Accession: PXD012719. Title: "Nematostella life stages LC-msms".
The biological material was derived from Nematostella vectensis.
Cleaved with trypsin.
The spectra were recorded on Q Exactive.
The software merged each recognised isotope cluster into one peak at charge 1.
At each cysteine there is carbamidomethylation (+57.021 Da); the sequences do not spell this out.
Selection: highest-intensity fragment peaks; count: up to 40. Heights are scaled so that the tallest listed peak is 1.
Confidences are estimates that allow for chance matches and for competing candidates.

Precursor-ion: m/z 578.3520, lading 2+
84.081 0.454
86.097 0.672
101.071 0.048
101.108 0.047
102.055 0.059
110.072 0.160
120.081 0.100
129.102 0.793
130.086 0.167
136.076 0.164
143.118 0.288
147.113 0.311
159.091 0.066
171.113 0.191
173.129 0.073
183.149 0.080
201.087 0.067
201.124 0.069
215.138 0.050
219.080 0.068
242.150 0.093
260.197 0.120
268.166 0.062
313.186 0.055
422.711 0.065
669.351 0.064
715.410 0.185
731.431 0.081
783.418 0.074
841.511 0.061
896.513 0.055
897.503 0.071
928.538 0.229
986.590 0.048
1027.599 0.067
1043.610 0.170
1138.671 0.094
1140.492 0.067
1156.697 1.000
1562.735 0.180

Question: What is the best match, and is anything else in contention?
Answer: KVSPEEIIIK 0.99

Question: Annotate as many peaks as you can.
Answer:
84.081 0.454 imm K-NH3
86.097 0.672 imm L/I
101.071 0.048 ?
101.108 0.047 a1
102.055 0.059 imm E
110.072 0.160 ?
120.081 0.100 ?
129.102 0.793 y1-H2O
130.086 0.167 y1-NH3
136.076 0.164 ?
143.118 0.288 ?
147.113 0.311 y1
159.091 0.066 ?
171.113 0.191 ?
173.129 0.073 ?
183.149 0.080 ?
201.087 0.067 ?
201.124 0.069 ?
215.138 0.050 ?
219.080 0.068 ?
242.150 0.093 ?
260.197 0.120 y2
268.166 0.062 ?
313.186 0.055 ?
422.711 0.065 ?
669.351 0.064 ?
715.410 0.185 ?
731.431 0.081 ?
783.418 0.074 b7
841.511 0.061 y7
896.513 0.055 b8
897.503 0.071 ?
928.538 0.229 y8
986.590 0.048 ?
1027.599 0.067 y9
1043.610 0.170 ?
1138.671 0.094 ?
1140.492 0.067 ?
1156.697 1.000 ?
1562.735 0.180 ?

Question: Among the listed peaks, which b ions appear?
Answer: b7 and b8.

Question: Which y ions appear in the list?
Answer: y1, y2, y7, y8 and y9.